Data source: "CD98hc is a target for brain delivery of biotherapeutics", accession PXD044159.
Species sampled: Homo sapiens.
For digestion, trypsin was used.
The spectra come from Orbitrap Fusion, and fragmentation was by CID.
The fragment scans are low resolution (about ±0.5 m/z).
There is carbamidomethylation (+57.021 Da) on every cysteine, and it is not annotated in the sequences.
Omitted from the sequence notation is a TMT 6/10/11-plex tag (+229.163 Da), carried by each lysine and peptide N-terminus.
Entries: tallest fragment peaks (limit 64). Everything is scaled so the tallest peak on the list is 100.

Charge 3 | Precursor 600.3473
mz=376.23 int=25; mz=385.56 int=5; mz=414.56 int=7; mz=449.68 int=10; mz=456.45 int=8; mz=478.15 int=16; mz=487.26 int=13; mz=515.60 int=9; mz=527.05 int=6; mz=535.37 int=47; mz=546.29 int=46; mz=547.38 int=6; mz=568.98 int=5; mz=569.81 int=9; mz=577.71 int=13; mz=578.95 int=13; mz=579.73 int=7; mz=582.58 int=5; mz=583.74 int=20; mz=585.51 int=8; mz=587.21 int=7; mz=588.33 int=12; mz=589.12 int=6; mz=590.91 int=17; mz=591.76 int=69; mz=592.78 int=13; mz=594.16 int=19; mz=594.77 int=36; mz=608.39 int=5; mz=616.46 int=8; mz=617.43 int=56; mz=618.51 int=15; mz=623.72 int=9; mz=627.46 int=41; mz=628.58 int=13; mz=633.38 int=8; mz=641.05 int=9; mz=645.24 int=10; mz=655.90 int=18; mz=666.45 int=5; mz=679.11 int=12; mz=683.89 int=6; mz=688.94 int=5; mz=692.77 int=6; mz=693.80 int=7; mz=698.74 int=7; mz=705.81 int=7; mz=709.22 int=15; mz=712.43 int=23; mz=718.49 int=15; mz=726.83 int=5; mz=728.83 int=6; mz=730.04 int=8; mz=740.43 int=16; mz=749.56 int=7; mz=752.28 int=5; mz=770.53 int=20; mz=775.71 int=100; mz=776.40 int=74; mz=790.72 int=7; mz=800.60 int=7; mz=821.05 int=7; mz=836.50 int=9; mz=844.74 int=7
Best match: AFQGHGAGNLAGLK [confident]
Mods: only the fixed ones
Formula: C75[13C]8H133N21[15N]2O21
Calculated monoisotopic mass: 1798.0255 Da
Mass error: -3.0 ppm
Bond coverage: 9 of 13
Protein match: Amino acid transporter heavy chain SLC3A2 (SLC3A2, P08195)
Residues the ladder does not order: A1-G4, G8-N9
Assigned peaks: b(10)++ = 591.76, y(4) = 617.43, b(9)++ = 535.37, y(3) = 546.29, b(11)++ = 627.46, y(1) = 376.23, b(13)++ or y(5)-H2O = 712.43, y(10)++ = 583.74, b(5) = 770.53, b(12)++ = 655.90, y(4) isotope = 618.51, y(8)++ = 487.26, b(7)++ = 449.68, y(9)++ = 515.60, b(4) = 633.38, y(3) isotope = 547.38